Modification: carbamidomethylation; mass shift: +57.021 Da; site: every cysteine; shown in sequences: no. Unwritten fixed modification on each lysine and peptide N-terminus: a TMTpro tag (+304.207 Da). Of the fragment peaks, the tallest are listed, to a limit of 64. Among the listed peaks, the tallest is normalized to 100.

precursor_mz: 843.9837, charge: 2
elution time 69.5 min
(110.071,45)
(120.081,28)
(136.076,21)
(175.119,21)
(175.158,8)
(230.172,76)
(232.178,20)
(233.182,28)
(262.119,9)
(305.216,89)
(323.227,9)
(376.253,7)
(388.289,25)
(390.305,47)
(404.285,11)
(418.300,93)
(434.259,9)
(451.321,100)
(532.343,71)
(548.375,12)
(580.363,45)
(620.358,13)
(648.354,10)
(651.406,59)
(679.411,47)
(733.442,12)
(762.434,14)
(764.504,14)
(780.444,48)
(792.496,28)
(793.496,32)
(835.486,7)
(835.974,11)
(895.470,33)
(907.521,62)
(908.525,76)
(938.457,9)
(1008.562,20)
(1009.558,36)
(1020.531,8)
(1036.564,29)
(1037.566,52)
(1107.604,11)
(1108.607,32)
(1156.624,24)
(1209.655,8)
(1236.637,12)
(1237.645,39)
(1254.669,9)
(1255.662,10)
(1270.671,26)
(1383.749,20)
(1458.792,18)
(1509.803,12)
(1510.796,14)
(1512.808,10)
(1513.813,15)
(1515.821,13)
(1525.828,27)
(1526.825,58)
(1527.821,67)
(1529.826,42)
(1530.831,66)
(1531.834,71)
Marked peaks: 451.321 -> y1; 580.363 -> y2; 651.406 -> y3; 780.444 -> y4; 895.470 -> y5; 1008.562 -> y6; 418.300 -> b1; 532.343 -> b2; 679.411 -> b3; 792.496 -> b4; 907.521 -> b5; 1036.564 -> b6; 1107.604 -> b7; 1236.637 -> b8; 762.434 -> y4-H2O; 390.305 -> a1; 764.504 -> a4; 120.081 -> Imm-F; 305.216 -> cleaved tag
ID: LNFLDEAEK - 99%
Formula: C64[13C]14H125N13[15N]4O23
Monoisotopic mass: 1685.9485 Da
Share of listed intensity explained: 42%
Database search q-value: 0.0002
Species: Homo sapiens
Neutral mass: 1685.953 Da
Residues whose order the peaks leave open: none

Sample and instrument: The sample analysed here came from Homo sapiens. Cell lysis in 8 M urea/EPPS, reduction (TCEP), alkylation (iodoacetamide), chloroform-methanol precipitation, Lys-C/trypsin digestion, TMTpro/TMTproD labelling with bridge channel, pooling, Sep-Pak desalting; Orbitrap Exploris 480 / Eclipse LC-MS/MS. Experimental condition: material: cells. Protease for the digest: trypsin. Fragmentation method: HCD.